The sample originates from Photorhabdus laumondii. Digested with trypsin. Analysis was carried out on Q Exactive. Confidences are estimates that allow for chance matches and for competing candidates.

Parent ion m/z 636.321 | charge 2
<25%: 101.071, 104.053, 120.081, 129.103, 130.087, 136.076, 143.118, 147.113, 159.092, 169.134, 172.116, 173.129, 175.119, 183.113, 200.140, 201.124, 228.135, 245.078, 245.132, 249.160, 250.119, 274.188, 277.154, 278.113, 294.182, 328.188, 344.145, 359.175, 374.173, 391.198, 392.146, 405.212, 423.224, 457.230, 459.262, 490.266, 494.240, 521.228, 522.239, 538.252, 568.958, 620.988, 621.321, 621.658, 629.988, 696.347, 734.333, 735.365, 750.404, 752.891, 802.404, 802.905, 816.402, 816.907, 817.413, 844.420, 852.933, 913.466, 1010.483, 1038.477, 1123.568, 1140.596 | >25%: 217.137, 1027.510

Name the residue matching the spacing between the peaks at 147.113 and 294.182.
A gap of 147.069 fits phenylalanine (F), residue mass 147.068.

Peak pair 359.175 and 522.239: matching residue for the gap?
It works out to 163.064, which fits tyrosine (Y) (residue mass 163.063).

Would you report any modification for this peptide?
No modifications to list.

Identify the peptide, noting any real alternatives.
1. MINYLVDEFK (99%)

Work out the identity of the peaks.
104.053 → M immonium
120.081 → F immonium
129.103 → y1-H2O+
130.087 → y1-NH3+
136.076 → Y immonium
147.113 → y1+
200.140 → IN-CO internal
217.137 → a2+
228.135 → IN internal
245.078 → DE internal
245.132 → b2+
250.119 → NY-CO internal
277.154 → y2-NH3+
278.113 → NY internal
294.182 → y2+
328.188 → LVD internal
344.145 → VDE internal
359.175 → b3+
391.198 → INY internal
392.146 → DEF internal
405.212 → y3-H2O+
423.224 → y3+
457.230 → LVDE internal
490.266 → NYLV internal
494.240 → a4+
521.228 → y4-NH3+
522.239 → b4+
538.252 → y4+
750.404 → y6+
913.466 → y7+
1010.483 → y8-NH3+
1027.510 → y8+
1123.568 → y9-NH3+
1140.596 → y9+

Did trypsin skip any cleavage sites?
It has none.

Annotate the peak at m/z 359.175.
The ion b3+ accounts for m/z 359.175: the first 3 residues (MIN), charge 1+.

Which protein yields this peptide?
Chaperone protein DnaK (dnaK, Q7N8Y4), residues 236 to 245.

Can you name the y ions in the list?
y1, y2, y3, y4, y6, y7, y8 and y9.